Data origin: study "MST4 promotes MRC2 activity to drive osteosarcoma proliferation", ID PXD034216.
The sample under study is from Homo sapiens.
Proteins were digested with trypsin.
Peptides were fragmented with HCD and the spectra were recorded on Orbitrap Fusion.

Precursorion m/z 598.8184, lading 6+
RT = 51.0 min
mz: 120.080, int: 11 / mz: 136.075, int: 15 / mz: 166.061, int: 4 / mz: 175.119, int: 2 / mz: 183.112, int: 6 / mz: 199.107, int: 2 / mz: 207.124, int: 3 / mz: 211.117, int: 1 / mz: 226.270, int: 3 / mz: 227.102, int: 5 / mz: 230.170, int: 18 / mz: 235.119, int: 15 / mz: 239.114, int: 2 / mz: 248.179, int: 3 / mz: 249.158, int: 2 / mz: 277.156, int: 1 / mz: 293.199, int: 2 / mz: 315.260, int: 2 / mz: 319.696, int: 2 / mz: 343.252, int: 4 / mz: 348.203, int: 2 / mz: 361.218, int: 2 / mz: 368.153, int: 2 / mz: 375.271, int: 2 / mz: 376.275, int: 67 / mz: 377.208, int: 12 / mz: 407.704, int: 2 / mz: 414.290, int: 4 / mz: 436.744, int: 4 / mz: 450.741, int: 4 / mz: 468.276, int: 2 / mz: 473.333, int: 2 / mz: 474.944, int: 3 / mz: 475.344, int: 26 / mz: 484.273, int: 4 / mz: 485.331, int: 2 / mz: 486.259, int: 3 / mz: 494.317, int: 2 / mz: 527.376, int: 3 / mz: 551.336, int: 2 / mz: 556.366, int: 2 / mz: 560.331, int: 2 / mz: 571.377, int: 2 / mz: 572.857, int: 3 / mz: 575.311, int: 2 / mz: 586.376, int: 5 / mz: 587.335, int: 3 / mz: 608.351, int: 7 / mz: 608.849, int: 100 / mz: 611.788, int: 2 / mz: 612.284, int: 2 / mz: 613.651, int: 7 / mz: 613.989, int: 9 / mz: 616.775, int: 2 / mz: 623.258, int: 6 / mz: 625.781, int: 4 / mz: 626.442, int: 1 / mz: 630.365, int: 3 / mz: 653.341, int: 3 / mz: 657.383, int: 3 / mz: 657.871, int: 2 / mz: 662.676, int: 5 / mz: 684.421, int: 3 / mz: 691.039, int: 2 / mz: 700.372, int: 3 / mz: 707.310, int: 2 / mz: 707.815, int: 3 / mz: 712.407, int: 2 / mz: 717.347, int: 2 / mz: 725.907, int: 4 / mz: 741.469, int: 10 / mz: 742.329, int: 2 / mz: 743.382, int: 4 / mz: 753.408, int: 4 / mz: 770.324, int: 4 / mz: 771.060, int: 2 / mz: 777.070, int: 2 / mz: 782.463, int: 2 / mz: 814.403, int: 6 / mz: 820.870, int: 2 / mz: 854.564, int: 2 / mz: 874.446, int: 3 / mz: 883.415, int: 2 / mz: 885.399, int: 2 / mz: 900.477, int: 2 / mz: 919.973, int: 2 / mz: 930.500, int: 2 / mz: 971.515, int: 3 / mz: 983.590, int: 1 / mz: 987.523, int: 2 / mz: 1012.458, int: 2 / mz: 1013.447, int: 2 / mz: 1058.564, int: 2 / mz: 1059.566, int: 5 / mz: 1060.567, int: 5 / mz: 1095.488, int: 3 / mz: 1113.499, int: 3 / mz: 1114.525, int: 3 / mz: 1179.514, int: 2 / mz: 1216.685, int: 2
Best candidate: [TMT6plex]-LATDK[TMT6plex]NDPHLC[Carbamidomethyl]DFIETHYLNEQVK[TMT6plex]
P(correct): 99%
Modified residues: a TMT 6/10/11-plex tag on the N-terminus, a TMT 6/10/11-plex tag on K5, carbamidomethylation on C11 and a TMT 6/10/11-plex tag on K24
Formula: C151[13C]12H254N37[15N]3O48S
Intensity explained: 65%
Cleavages seen: 16 of 23
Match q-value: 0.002
Protein: Ferritin heavy chain (FTH1, P02794)
Protein positions: 121-144
Measured neutral mass: 3586.867 Da
Ions assigned:
- y(1), 376.275
- y(2), 475.344
- b(1), 343.252
- b(2), 414.290
- b(4), 630.365
- b(5)^2, 494.317
- b(6)^2, 551.336
- b(7), 1216.685
- b(7)^2, 608.849
- b(8)^2, 657.383
- b(9)^2, 725.907
- b(9)^3, 484.273
- b(11)^3, 575.311
- b(12)^2, 919.973
- b(12)^3, 613.651
- b(13)^3, 662.676
- b(14)^3, 700.372
- b(15)^3, 743.382
- b(16)^3, 777.070
- y(3)-NH3, 586.376
- a(1), 315.260
- internal-PH-CO, 207.124
- internal-TH-CO, 211.117
- internal-PH, 235.119
- internal-TH, 239.114
- internal-YL-CO, 249.158
- internal-YL, 277.156
- internal-PHL, 348.203
- internal-ETH, 368.153
- internal-DK[TMT6plex]N, 587.335
- internal-PHLC[Carbamidomethyl]D, 623.258
- internal-PHLC[Carbamidomethyl]DF, 770.324
- immonium F, 120.080
- immonium Y, 136.075
- cleaved tag, 230.170
- b(12)^3 isotope, 613.989